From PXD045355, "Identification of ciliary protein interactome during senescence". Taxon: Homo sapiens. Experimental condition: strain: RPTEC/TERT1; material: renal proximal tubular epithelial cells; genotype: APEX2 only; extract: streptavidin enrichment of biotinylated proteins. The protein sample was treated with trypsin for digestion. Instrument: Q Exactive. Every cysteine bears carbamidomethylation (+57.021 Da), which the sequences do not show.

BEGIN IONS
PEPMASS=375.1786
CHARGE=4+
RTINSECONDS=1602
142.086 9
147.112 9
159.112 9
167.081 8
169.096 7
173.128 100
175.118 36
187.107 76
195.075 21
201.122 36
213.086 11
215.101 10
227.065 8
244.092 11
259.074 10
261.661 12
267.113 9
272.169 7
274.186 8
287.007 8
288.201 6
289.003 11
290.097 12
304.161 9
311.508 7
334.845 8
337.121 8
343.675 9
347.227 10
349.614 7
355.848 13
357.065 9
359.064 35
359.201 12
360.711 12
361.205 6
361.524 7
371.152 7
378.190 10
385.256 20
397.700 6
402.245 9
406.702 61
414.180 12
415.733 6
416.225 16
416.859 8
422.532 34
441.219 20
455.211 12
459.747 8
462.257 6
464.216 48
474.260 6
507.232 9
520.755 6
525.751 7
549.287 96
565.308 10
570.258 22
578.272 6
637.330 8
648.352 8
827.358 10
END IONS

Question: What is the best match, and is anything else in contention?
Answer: DVQDLDGGKEHER - almost certain, 99%

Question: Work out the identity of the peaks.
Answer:
- y1, 175.118
- a2, 187.107
- b2, 215.101
- y2, 304.161
- y6^2+, 378.190
- y7-H2O^2+, 397.700
- y7^2+, 406.702
- y3, 441.219
- y8-H2O^2+, 455.211
- y8^2+, 464.216
- y9^2+, 520.755
- y4, 570.258
- y10^2+, 578.272

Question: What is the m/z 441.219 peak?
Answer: What appears at m/z 441.219 is y3, namely the last 3 residues (HER), charge 1+.

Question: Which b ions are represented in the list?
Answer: b2.